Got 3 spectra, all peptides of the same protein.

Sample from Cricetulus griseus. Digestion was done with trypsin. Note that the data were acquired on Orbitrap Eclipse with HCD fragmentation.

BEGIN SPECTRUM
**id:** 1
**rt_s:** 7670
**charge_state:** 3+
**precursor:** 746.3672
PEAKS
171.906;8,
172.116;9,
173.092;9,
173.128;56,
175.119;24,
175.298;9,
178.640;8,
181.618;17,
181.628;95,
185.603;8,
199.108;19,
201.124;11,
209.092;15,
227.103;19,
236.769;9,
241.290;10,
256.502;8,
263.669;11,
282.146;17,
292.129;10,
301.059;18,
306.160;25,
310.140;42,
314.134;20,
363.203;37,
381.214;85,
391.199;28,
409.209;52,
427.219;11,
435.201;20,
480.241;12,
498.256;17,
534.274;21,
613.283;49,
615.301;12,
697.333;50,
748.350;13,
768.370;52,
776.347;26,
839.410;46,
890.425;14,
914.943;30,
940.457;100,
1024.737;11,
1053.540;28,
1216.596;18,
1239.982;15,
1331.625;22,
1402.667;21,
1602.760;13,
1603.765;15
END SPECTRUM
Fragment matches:
- 175.119: y1
- 306.160: y2
- 435.201: y3
- 534.274: y4
- 697.333: y5
- 768.370: y6
- 839.410: y7
- 940.457: y8
- 1053.540: y9
- 1216.596: y10
- 1331.625: y11
- 1402.667: y12
- 914.943: y16^2
- 209.092: b2
- 310.140: b3
- 409.209: b4
- 292.129: b3-H2O
- 391.199: b4-H2O
- 282.146: a3
- 381.214: a4
- 173.092: int TA
- 173.128: int TV-CO
- 199.108: int PT
- 201.124: int TV
- 227.103: int PE
- 314.134: int PES
- 427.219: int TVPE
- 498.256: int PESLA
- 613.283: int PESLAD
Candidate: [Gln->pyro-Glu]-QPTVPESLADYITAAYVEMR (prob. 0.99)

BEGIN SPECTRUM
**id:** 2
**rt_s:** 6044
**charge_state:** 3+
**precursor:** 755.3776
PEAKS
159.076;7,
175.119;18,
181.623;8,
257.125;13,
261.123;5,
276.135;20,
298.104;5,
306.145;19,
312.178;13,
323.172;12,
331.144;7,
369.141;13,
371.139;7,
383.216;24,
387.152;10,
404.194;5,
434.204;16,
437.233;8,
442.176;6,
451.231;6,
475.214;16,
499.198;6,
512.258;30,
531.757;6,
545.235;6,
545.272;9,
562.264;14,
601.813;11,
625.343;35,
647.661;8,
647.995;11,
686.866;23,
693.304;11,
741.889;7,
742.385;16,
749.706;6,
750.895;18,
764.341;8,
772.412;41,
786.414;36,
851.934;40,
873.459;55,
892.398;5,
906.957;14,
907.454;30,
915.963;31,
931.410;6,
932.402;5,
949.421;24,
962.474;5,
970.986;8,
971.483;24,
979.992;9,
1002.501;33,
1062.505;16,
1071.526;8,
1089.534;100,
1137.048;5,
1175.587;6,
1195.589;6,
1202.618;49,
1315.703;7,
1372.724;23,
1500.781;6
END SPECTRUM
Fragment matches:
- 175.119: y1
- 312.178: y2
- 383.216: y3
- 512.258: y4
- 625.343: y5
- 772.412: y6
- 873.459: y7
- 437.233: y7^2
- 1002.501: y8
- 1089.534: y9
- 545.272: y9^2
- 1202.618: y10
- 601.813: y10^2
- 1315.703: y11
- 1372.724: y12
- 686.866: y12^2
- 1500.781: y13
- 750.895: y13^2
- 786.414: y14^2
- 851.934: y15^2
- 915.963: y16^2
- 979.992: y17^2
- 159.076: b2
- 306.145: b3
- 434.204: b4
- 562.264: b5
- 693.304: b6
- 764.341: b7
- 892.398: b8
- 949.421: b9
- 1062.505: b10
- 1175.587: b11
- 1071.526: y9-H2O
- 741.889: y13-H2O^2
- 742.385: y13-NH3^2
- 906.957: y16-H2O^2
- 907.454: y16-NH3^2
- 970.986: y17-H2O^2
- 971.483: y17-NH3^2
- 545.235: b5-NH3
- 931.410: b9-H2O
- 932.402: b9-NH3
- 749.706: prec-NH3^3
- 257.125: int QQ
- 276.135: int FQ
- 331.144: int QMA
- 404.194: int FQQ
- 451.231: int LEAH
Candidate: TGFQQMAQGLLSETFLEAHR (prob. 0.99)

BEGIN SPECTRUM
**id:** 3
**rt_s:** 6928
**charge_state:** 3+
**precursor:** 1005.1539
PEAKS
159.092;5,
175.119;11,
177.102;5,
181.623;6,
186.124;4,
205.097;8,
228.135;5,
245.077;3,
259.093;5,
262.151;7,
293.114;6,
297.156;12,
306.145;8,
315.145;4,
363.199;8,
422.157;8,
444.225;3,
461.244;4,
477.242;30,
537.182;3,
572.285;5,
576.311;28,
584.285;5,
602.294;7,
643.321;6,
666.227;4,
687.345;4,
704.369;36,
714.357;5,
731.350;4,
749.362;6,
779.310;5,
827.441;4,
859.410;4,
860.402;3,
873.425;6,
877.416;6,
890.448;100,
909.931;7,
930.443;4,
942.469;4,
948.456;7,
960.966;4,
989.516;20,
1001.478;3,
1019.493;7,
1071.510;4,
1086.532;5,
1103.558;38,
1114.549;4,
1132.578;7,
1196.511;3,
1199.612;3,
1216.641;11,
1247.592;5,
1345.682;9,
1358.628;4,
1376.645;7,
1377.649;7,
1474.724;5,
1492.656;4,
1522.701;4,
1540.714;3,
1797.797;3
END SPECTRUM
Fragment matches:
- 175.119: y1
- 262.151: y2
- 363.199: y3
- 477.242: y4
- 576.311: y5
- 704.369: y6
- 890.448: y7
- 989.516: y8
- 1103.558: y9
- 1216.641: y10
- 1345.682: y11
- 1474.724: y12
- 205.097: b2
- 306.145: b3
- 602.294: b6
- 749.362: b7
- 877.416: b8
- 948.456: b9
- 1019.493: b10
- 1132.578: b11
- 1376.645: b13
- 1797.797: b16
- 687.345: y6-NH3
- 873.425: y7-NH3
- 1086.532: y9-NH3
- 1199.612: y10-NH3
- 584.285: b6-H2O
- 731.350: b7-H2O
- 859.410: b8-H2O
- 860.402: b8-NH3
- 930.443: b9-H2O
- 1001.478: b10-H2O
- 1358.628: b13-H2O
- 177.102: a2
- 228.135: int LN
- 245.077: int DE
- 259.093: int EE
- 293.114: int EY
- 297.156: int PAQ
- 315.145: int WQ
- 422.157: int EYE
- 444.225: int PAQF
- 537.182: int DEYE
- 572.285: int PAQFQ
- 643.321: int PAQFQA
- 159.092: immonium W
- 1377.649: b13 isotope
Candidate: GFTPAQFQAALDEYEELNVWQVNTSR (prob. 0.99)

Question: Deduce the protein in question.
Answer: DNA replication licensing factor MCM7 (Mcm7, A0A8C2MVH8).

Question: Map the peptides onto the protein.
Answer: TGFQQMAQGLLSETFLEAHR (283-302), QPTVPESLADYITAAYVEMR (570-589), GFTPAQFQAALDEYEELNVWQVNTSR (688-713).

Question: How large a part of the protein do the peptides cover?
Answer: Covered residues: 66/719 (9%).